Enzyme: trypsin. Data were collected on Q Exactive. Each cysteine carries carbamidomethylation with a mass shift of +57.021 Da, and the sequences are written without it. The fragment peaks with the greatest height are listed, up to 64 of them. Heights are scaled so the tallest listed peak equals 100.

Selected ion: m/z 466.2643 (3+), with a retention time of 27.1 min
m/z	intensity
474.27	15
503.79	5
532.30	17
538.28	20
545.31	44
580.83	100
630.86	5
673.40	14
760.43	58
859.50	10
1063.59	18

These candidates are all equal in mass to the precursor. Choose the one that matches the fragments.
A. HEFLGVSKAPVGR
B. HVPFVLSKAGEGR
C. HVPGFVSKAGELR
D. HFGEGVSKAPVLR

Option C. Per candidate, the matched b and y ions number 0 for A, 3 for B, 10 for C and 0 for D.

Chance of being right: 99%
Peak annotations:
y11 2+	580.83
y7	760.43
y5	545.31
b5	538.28
y10	1063.59
y10 2+	532.30
y4	474.27
y6	673.40
y8	859.50
y9 2+	503.79